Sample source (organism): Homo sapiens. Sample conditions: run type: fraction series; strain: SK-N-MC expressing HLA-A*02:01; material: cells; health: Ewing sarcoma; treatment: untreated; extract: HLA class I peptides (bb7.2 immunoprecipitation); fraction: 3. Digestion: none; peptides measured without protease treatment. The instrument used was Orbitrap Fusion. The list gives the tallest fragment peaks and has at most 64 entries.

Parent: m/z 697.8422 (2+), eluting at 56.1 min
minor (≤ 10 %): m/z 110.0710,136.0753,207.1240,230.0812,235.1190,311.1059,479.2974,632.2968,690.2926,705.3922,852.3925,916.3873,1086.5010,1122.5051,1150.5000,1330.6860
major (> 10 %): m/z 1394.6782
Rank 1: YM[Oxidation]IHEPEPHIL
Conf.: very strong, 99%
Mods: oxidation on M2
Calculated monoisotopic mass: 1393.6700 Da
Bonds covered: 5 of 10
Observed mass: 1393.670 Da
Stretches of unproven order: Y1-M2, I3-E5, P6-E7, P8-H9
Peaks accounted for:
y4	479.2974
y6	705.3922
b2	311.1059
b5	690.2926
b7	916.3873
b9	1150.5000
b10++	632.2968
b7-CH4SO	852.3925
b9-CH4SO	1086.5010
a9	1122.5051
precursor	1394.6782
imm(H)	110.0710
imm(Y)	136.0753